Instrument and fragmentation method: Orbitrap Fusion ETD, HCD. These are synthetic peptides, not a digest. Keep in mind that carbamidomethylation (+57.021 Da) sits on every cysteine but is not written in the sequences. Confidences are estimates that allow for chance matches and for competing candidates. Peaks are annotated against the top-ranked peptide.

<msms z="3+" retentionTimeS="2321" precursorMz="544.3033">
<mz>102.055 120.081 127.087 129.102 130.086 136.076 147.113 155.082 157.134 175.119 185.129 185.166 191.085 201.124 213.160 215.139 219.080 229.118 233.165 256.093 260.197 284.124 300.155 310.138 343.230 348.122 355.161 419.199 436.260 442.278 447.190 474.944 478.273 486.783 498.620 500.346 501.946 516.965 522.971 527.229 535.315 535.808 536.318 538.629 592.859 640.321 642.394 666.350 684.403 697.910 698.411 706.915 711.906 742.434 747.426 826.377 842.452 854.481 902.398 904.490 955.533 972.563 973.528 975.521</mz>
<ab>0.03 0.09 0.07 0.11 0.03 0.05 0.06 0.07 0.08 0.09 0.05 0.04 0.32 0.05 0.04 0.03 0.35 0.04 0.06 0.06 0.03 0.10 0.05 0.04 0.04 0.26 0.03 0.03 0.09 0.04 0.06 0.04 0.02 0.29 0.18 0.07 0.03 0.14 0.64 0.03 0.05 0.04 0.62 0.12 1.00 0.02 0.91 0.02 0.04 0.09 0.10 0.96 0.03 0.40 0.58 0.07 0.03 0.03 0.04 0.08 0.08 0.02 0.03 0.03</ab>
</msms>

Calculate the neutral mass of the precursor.
The calculation (m/z − 1.00728) × 3 returns 1629.888 Da.

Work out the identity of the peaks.
175.119 = y1+; 343.230 = y5++; 436.260 = y7++; 972.563 = y8+; 486.783 = y8++; 536.318 = y9++; 592.859 = y10++; 642.394 = y11++; 706.915 = y12++; 742.434 = y13++; 219.080 = b2+; 348.122 = b3+; 447.190 = b4+; 854.481 = y7-NH3+; 955.533 = y8-NH3+; 478.273 = y8-NH3++; 697.910 = y12-H2O++; 155.082 = b2-CH4SO+; 284.124 = b3-CH4SO+; 191.085 = a2+; 419.199 = a4+; 522.971 = p-CH4SO+++; 538.629 = p-NH3+++; 185.166 = int. VL-CO; 201.124 = int. VT; 213.160 = int. VL; 229.118 = int. EV; 300.155 = int. AEV; 102.055 = E immonium; 698.411 = y12-H2O++ isotope

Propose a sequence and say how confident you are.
{"M(ox)AEVLVTGEQLRLR": "99%"}

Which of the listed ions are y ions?
y1, y5, y7, y8, y9, y10, y11, y12 and y13.